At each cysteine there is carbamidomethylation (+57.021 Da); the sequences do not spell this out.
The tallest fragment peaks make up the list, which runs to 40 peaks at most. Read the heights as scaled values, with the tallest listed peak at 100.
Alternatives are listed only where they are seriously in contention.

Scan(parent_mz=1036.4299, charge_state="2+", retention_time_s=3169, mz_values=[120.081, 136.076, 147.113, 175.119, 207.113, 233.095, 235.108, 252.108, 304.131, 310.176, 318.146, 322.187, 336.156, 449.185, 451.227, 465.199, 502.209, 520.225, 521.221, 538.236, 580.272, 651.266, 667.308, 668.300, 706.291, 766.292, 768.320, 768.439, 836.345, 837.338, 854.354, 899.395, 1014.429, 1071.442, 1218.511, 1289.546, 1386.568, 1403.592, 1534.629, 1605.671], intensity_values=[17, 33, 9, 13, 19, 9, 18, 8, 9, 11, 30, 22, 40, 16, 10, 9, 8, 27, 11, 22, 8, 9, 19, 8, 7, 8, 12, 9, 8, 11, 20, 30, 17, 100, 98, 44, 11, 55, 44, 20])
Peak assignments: F immonium = 120.08; y1 = 175.12; a2 = 207.11; internal-TM = 233.10; b2 = 235.11; internal-TMA = 304.13; b3-H2O = 318.15; y2 = 322.19; b3 = 336.16; b4-H2O = 449.19; y3 = 451.23; b5-H2O = 520.23; b5 = 538.24; y4 = 580.27; b6-H2O = 651.27; y5 = 667.31; b7-NH3 = 766.29; b8-H2O = 836.35; b8 = 854.35; y7 = 899.40; y8 = 1014.43; y9 = 1071.44; y10 = 1218.51; y11 = 1289.55; y12-NH3 = 1386.57; y12 = 1403.59; y13 = 1534.63; y14 = 1605.67
Hits: {"SFTMAMNAFGDMTSEEFR": 0.99}
PTMs: none
Elemental formula: C88H130N22O30S3
Explained intensity: 85%
Bonds covered: 15 of 17
Protein: Procathepsin L (CTSL, P07711)
Residues: 72-89
Organism: Homo sapiens
Neutral mass: 2070.845 Da
Order taken from the database: S1-F2, M12-T13

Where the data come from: Organism of origin: Homo sapiens. Fragmentation = HCD.